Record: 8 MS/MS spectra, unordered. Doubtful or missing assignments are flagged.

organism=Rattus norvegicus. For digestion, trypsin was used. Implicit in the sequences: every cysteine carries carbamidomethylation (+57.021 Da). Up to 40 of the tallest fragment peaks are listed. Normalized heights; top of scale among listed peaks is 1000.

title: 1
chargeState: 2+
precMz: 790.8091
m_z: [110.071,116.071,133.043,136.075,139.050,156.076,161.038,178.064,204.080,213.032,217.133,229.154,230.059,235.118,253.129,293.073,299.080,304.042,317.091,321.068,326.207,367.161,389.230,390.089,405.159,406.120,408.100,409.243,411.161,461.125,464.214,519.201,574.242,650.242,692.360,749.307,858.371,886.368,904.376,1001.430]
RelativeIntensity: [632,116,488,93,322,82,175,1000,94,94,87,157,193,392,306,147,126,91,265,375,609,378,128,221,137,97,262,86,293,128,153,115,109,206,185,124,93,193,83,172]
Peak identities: no assignments
Potential peptides: none found

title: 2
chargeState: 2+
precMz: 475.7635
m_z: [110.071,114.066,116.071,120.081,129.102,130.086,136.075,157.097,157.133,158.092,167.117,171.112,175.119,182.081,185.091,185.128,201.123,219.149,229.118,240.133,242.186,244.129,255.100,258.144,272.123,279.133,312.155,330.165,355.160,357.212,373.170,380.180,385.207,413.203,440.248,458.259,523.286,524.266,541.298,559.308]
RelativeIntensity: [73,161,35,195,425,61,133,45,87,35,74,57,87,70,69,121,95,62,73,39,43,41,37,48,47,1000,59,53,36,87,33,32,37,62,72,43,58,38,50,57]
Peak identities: no assignments
Potential peptides: none found

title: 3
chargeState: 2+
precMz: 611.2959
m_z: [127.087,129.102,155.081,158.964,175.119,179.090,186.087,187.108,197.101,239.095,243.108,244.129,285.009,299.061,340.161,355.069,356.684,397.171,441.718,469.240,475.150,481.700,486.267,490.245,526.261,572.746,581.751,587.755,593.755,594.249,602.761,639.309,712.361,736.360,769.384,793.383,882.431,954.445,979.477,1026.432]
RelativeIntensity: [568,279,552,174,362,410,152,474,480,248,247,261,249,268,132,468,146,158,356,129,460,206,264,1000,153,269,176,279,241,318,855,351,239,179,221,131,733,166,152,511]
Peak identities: no assignments
Potential peptides: unidentified

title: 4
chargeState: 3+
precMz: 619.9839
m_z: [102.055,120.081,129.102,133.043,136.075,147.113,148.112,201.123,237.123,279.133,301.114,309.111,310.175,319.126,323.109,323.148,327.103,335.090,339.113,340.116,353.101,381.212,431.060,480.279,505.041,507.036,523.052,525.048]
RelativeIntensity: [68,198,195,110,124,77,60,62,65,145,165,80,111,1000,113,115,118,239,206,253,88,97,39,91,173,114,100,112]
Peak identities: no assignments
Potential peptides: none found

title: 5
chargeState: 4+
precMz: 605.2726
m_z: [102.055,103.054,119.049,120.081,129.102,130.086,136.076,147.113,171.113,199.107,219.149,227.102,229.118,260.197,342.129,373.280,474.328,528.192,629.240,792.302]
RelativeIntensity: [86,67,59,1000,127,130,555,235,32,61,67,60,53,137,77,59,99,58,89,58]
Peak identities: no assignments
Potential peptides: no confident match

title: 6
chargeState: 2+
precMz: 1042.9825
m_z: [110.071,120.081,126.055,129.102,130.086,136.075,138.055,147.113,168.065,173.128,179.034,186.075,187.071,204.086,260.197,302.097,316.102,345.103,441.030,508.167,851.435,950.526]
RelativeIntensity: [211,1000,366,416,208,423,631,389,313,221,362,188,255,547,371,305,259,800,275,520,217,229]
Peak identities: no assignments
Potential peptides: unknown

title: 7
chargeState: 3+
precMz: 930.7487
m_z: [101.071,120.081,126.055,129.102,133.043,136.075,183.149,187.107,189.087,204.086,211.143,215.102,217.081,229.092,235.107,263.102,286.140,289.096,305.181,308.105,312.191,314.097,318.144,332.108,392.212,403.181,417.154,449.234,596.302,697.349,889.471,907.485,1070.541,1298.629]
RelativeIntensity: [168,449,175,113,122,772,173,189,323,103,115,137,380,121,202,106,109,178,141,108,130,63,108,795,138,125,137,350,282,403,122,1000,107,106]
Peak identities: no assignments
Potential peptides: no peptide assigned

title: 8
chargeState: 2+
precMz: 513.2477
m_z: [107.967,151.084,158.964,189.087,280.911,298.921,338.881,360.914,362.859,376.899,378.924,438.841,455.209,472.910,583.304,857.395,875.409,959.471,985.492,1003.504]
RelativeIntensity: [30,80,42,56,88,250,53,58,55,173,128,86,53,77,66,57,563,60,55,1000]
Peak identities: no assignments
Potential peptides: unassigned